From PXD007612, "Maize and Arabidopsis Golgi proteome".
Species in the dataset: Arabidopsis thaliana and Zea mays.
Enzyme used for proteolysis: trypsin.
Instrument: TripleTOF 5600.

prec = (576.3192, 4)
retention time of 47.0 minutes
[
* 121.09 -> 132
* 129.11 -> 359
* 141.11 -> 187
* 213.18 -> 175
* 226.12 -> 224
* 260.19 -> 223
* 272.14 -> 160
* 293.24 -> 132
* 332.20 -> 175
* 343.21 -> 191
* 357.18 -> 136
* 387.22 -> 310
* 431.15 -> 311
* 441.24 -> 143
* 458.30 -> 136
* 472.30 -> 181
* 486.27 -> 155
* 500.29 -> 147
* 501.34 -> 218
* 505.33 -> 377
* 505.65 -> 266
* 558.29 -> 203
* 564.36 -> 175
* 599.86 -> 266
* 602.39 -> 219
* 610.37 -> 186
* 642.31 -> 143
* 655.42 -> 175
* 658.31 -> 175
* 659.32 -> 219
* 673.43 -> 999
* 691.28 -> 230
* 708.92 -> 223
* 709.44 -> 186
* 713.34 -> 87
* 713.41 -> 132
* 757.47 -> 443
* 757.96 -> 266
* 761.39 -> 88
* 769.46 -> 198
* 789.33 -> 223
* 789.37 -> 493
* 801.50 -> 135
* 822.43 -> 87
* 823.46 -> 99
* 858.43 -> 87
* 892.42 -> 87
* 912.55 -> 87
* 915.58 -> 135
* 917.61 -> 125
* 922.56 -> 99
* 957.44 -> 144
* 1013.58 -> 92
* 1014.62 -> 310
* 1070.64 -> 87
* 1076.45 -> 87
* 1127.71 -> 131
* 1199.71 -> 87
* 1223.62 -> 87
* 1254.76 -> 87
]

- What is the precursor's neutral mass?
  A neutral mass of 2301.248 Da follows from (m/z − 1.00728) × 4.

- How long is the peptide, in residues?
  Residues: 22.

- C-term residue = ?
  The residue is lysine (K).

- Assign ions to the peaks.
  260.19	y2
501.34	y5
602.39	y6
673.43	y7
801.50	y8
915.58	y9
458.30	y9(2+)
1014.62	y10
1127.71	y11
564.36	y11(2+)
599.86	y12(2+)
708.92	y14(2+)
757.47	y15(2+)
343.21	b3
658.31	b6
789.33	b7
957.44	b9
129.11	y1-H2O
655.42	y7-H2O
332.20	int. FAL
500.29	int. PAFAL
757.96	y15(2+) 13C

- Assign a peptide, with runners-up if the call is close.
  VKDEEGMPAFALVNKATGLAIK
ID confidence: high, 99%

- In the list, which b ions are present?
  b3, b6, b7 and b9.

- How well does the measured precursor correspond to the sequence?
  The computed m/z is 576.3173; the error is therefore +3.2 ppm.